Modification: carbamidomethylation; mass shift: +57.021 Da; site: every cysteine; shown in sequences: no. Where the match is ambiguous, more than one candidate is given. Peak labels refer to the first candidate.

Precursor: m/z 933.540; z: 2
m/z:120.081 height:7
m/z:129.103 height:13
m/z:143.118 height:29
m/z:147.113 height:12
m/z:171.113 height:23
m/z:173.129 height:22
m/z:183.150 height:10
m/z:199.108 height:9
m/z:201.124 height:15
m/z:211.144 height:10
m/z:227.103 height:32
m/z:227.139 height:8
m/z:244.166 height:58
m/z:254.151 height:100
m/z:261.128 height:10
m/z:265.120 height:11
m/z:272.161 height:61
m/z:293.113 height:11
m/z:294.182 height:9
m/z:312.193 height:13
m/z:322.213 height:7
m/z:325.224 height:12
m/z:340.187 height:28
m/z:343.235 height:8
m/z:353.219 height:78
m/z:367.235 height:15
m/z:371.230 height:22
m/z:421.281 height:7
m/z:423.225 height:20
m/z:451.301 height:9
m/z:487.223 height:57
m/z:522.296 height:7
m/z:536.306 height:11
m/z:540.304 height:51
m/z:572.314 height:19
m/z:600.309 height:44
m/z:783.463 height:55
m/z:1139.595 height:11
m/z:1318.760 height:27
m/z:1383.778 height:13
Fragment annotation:
- y_1-H2O, 129.103
- a_2, 143.118
- y_1, 147.113
- b_2, 171.113
- int TV-CO, 173.129
- int LP-CO, 183.150
- int PE-CO, 199.108
- int TV, 201.124
- int LP, 211.144
- int PE, 227.103
- y_2-NH3, 227.139
- y_2, 244.166
- b_3-H2O, 254.151
- int IM[Oxidation], 261.128
- b_3, 272.161
- int PLT-H2O, 294.182
- int PLT, 312.193
- int LPE, 340.187
- a_4, 343.235
- b_4-H2O, 353.219
- b_4, 371.230
- int PEIM[Oxidation], 487.223
- y_9++, 522.296
- int PLTID, 540.304
- int PEIM[Oxidation]I, 600.309
- y_7, 783.463
- y_12-CH4SO, 1318.760
Top candidate: GITVLPEIM[Oxidation]IPLTIDPK
Estimated confidence: good
Alternative assignments: nothing close
Modifications: oxidation on M9
Calculated monoisotopic mass: 1865.0584 Da
Bonds covered: 7 of 16
Protein: Pyruvate, phosphate dikinase (HMPREF9195_01459, A0AA87NQM2)
Residues: 712-728
Order taken from the database: G1-I2, L5-I8, M9-I10, P11-D15

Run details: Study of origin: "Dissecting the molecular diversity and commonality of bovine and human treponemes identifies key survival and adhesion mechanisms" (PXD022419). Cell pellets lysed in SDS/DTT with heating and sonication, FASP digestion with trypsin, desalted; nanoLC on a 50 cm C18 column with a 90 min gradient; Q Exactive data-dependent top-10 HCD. The sample: organism: Treponema sp. T19; material: cell pellet. Proteolysis was carried out with trypsin. MS/MS acquired on Q Exactive.